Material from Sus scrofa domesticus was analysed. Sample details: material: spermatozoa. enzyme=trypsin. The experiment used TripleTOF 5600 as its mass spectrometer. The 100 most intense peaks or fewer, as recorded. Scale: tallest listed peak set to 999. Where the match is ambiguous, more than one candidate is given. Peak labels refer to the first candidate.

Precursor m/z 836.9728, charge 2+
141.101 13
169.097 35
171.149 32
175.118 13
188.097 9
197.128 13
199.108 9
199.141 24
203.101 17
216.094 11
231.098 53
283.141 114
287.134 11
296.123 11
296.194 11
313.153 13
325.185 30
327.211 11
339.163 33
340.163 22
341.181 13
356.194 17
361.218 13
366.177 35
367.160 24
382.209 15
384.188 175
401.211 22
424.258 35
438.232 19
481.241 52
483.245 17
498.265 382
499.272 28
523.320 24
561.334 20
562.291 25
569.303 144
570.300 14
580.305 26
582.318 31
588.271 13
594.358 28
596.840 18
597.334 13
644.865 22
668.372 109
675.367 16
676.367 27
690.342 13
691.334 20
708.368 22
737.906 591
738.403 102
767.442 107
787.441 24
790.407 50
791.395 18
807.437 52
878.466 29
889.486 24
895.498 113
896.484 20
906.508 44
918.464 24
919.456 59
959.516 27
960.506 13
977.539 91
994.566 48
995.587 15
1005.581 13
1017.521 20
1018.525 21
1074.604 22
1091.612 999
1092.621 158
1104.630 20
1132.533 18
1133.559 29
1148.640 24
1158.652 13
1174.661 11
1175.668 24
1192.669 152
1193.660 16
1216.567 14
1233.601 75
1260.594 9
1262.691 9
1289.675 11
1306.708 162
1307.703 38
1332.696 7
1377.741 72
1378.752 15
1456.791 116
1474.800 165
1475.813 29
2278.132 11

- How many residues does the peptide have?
  Peptide length = 16 residues.

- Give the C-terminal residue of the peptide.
  Arginine, written R.

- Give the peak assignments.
  y1 +R = 175.12 | y3 +PE = 401.21 | y4 +P = 498.27 | y5 +A = 569.30 | y6 +V = 668.37 | y7 +V = 767.44 | y8 +Q = 895.50 | y9 +V = 994.57 | y10 +P = 1091.61 | y11 +T = 1192.67 | y11 2+ = 596.84 | y12 +N = 1306.71 | y13 +A = 1377.74 | y14 +P = 1474.80 | y14 2+ = 737.91 | y15 2+ +V = 787.44 | b2 +VV = 199.14 | b3 +P = 296.19 | b6 +ANT = 582.32 | b9 +PVQ = 906.51 | b10 +V = 1005.58 | b11 +V = 1104.63 | b12 +A = 1175.67 | y2-NH3 = 287.13 | y3-NH3 = 384.19 | y4-NH3 = 481.24 | y8-NH3 = 878.47 | y9-NH3 = 977.54 | y10-NH3 = 1074.60 | y11-H2O = 1174.66 | y12-NH3 = 1289.68 | y12-H2O 2+ = 644.87 | y14-H2O = 1456.79 | b9-NH3 = 889.49 | b12-NH3 = 1158.65 | a2 = 171.15 | internal PA-CO = 141.10 | internal PA = 169.10 | internal VP = 197.13 | internal TP = 199.11 | internal PAN = 283.14 | internal NTP = 313.15 | internal PVQ = 325.19 | internal VPAN = 382.21 | internal PVQVV = 523.32 | internal PANTPV = 580.31 | internal PVQVVA = 594.36 | y4 isotope = 499.27 | y14 2+ isotope = 738.40 | y10 isotope = 1092.62 | y12 isotope = 1307.70 | y13 isotope = 1378.75 | y14 isotope = 1475.81

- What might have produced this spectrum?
  VVPANTPVQVVAPPER
Confidence: 99%

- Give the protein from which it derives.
  Actin related protein T3 (ACTRT3, A0A287BMQ2), residues 340 to 355; number of other genes with the same peptide: 1.

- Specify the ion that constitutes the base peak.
  For m/z 1091.612, the assignment is y10: the last 10 residues (PVQVVAPPER), charge 1+.